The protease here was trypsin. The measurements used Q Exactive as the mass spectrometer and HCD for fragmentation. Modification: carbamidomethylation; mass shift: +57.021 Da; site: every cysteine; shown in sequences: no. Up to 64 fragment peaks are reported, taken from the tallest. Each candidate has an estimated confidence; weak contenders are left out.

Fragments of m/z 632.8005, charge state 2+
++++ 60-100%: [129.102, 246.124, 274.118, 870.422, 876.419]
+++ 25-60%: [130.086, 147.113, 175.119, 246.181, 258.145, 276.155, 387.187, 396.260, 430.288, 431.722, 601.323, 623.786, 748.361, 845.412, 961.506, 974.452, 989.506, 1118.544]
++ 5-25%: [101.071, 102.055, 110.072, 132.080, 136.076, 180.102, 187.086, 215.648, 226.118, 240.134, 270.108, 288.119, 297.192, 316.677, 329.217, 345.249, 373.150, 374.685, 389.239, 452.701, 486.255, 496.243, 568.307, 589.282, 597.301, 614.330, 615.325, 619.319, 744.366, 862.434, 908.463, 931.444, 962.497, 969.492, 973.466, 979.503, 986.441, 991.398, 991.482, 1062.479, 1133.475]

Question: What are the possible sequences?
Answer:
1. SWETESDRVR	very high, 99%

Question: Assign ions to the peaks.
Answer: y1 at 175.12, y3 at 430.29, y5²⁺ at 316.68, y7 at 862.43, y7²⁺ at 431.72, y8 at 991.48, y8²⁺ at 496.24, y9²⁺ at 589.28, b2 at 274.12, y5-NH3 at 615.33, y6-NH3 at 744.37, y7-NH3 at 845.41, y8-H2O at 973.47, y8-NH3 at 974.45, a2 at 246.12, Imm-E at 102.06

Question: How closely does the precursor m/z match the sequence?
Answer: The theoretical m/z is 632.7995, which gives an error of +1.6 ppm.

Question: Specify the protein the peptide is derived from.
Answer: Ubiquitin carboxyl-terminal hydrolase 24 (USP24, Q9UPU5), residues 519 to 528.

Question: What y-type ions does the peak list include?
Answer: y1, y3, y5, y7, y8 and y9.